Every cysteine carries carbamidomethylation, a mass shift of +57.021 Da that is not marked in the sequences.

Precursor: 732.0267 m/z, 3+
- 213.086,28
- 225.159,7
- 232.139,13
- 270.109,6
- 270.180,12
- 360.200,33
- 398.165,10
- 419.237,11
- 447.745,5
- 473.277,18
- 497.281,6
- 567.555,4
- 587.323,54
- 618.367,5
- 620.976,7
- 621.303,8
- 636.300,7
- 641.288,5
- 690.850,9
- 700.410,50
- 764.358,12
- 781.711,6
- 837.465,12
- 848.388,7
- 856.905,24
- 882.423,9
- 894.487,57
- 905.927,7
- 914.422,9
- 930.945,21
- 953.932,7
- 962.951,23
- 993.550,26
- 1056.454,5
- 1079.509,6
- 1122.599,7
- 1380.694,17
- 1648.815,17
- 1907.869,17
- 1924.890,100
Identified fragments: 232.139 [y2 +GR] | 360.200 [y4 +GA] | 473.277 [y5 +L] | 587.323 [y6 +N] | 700.410 [y7 +L] | 837.465 [y8 +H] | 419.237 [y8++] | 894.487 [y9 +G] | 447.745 [y9++] | 993.550 [y10 +V] | 497.281 [y10++] | 1122.599 [y11 +E] | 1380.694 [y14 +GNS] | 690.850 [y14++] | 764.358 [y15++ +M[Oxidation]] | 856.905 [y17++ +GQ] | 914.422 [y18++ +D] | 1924.890 [y19 +P] | 962.951 [y19++] | 270.180 [b3 +VGL] | 1648.815 [y17-CH4SO] | 848.388 [y17-NH3++] | 882.423 [y18-CH4SO++] | 1907.869 [y19-NH3] | 930.945 [y19-CH4SO++] | 953.932 [y19-H2O++] | 213.086 [PD internal] | 270.109 [PDG internal] | 398.165 [PDGQ internal]
Putative peptide: VGLPDGQM[Oxidation]GNSEVGHLNLGAGR (confidence 99%)
Theoretical neutral mass: 2193.0597 Da | Mass error: -0.6 ppm | Backbone bonds with an ion: 14 of 21 | Observed mass: 2193.058 Da | Residues the ladder does not order: V1-L3, G6-Q7, G9-S11, G19-A20, G21-R22

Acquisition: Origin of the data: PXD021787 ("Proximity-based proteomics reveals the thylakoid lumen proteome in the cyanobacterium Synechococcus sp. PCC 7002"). Species listed for the study: Synechococcus sp. and Picosynechococcus sp. PCC 7002. Sample details: strain: PCC 7002; material: cells; medium: A+ medium, 37 °C, continuous light; treatment: biotin-phenol 2.5 mM 30 min then H2O2 10 mM 1 min (APEX2 labelling); extract: streptavidin enrichment of biotinylated proteins, on-bead trypsin digest. Protease for the digest: trypsin. Spectrometer: Q Exactive HF-X. Charge deconvolution was applied to those fragments whose charge was readable.